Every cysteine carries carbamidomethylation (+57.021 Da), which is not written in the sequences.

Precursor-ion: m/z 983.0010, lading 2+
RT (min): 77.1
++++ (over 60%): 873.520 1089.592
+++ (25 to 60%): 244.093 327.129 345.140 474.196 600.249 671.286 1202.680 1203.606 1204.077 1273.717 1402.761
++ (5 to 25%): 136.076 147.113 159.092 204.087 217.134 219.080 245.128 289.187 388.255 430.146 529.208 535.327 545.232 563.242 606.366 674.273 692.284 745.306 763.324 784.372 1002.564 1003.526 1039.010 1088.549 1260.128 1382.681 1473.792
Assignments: 147.113 y1, 289.187 y3, 388.255 y4, 535.327 y5, 606.366 y6, 873.520 y9, 1002.564 y10, 1089.592 y11, 1202.680 y12, 1273.717 y13, 1402.761 y14, 1473.792 y15, 244.093 b2, 345.140 b3, 563.242 b5, 692.284 b6, 763.324 b7, 327.129 b3-H2O, 474.196 b4-H2O, 545.232 b5-H2O, 674.273 b6-H2O
First choice: DQTFAEAISEPGLAFVAAK - confident
Formula: C89H137N21O29; Mass error: -0.8 ppm; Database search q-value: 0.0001; Protein's organism: Psylliodes chrysocephalus; Residues the ladder does not order: D1-Q2, P11-L13

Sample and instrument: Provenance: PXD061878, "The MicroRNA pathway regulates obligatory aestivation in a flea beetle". The sample was taken from Psylliodes chrysocephalus. For digestion, trypsin was used. Instrument and fragmentation method: Q Exactive, HCD.